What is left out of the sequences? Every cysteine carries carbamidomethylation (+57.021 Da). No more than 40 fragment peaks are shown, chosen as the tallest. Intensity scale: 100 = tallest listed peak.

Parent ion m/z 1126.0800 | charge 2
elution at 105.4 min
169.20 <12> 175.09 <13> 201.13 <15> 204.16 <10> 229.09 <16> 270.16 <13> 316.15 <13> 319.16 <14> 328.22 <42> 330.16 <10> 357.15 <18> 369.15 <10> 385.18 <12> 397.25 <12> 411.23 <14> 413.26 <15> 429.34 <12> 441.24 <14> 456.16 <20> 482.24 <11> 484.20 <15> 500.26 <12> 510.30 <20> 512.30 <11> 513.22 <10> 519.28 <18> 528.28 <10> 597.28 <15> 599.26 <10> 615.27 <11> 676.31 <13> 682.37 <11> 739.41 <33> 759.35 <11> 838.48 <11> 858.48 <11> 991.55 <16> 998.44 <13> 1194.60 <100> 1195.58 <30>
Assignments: y2 204.16, y3 319.16, y5 519.28, y6 682.37, y7 739.41, y8 838.48, y9 998.44, y11 1194.60, b2 229.09, b3 328.22, b4 441.24, b5 528.28, b6 615.27, b5-H2O 510.30, b6-H2O 597.28, a2 201.13, a4 413.26, a5 500.26, y11 iso1 1195.58
Top hit: LDVLSSLETVPVCVGYTVDGK
Conf.: 0.99
Formula: C99H163N23O34S; Calculated mass: 2250.1454 Da; Share of listed intensity explained: 61%; Protein: Adenylosuccinate synthetase (purA, A0QQH7); Precursor neutral mass: 2250.145 Da

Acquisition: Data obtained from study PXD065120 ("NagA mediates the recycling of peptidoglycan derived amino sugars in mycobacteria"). The sample under study is from Mycolicibacterium smegmatis. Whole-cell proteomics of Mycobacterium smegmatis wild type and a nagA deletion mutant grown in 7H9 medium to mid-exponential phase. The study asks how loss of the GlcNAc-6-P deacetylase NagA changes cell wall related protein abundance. Recorded for this sample: material: whole cells; medium: Middlebrook 7H9; time: mid-exponential phase (OD600 0.8); genotype: nagA deletion mutant. Enzymatic digestion was performed using trypsin. The instrument used was Orbitrap Fusion. Fragment tolerance: 0.5 m/z.